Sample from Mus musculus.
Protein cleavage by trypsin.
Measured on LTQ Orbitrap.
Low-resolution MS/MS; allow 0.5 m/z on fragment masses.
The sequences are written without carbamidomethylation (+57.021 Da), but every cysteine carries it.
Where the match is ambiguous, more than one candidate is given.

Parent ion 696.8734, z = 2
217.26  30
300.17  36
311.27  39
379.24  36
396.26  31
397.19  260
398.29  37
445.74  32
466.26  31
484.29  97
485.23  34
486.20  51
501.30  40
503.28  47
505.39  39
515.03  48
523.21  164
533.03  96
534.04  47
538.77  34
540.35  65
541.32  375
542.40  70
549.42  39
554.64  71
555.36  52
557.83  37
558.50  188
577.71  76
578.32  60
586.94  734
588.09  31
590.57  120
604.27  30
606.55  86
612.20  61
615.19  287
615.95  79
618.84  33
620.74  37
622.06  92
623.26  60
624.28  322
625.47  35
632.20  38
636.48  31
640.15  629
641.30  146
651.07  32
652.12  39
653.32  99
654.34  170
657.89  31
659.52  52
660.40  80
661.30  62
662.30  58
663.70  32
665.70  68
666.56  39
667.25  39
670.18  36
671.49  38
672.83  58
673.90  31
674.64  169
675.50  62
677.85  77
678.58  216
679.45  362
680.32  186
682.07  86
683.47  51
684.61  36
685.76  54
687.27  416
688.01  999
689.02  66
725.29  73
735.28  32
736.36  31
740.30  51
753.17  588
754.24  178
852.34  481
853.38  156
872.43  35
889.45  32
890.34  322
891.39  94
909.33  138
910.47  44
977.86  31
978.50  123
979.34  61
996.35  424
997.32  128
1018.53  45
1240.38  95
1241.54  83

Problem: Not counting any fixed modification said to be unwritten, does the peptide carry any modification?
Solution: Yes, this peptide carries a heavy SILAC label on K13.

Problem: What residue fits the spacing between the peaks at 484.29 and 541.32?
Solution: The gap amounts to 57.03; the matching residue is glycine (G) at residue mass 57.02.

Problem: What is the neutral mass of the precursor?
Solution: Neutral mass = 2 × (m/z − 1.00728) = 1391.732 Da.

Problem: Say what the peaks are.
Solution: 300.17 (y2 +FK(+6)); 397.19 (y3 +P); 484.29 (y4 +S); 541.32 (y5 +G); 890.34 (y8 +HIV); 1018.53 (y9 +Q); 558.50 (y10^2 +P); 586.94 (y11^2 +G); 615.19 (y12^2 +G); 503.28 (b5); 852.34 (b8 +HIV); 909.33 (b9 +G); 996.35 (b10 +S); 1240.38 (b12 +PF); 523.21 (y5-H2O); 872.43 (y8-H2O); 486.20 (b5-NH3); 622.06 (b6-H2O); 978.50 (b10-H2O); 640.15 (y6 or b6); 753.17 (y7 or b7); 688.01 (p-H2O^2); 398.29 (y3 iso1); 542.40 (y5 iso1); 853.38 (b8 iso1); 910.47 (b9 iso1); 997.32 (b10 iso1); 1241.54 (b12 iso1)

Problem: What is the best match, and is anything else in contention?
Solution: YGGPQHIVGSPFK(+6)
Confidence in the match: 99%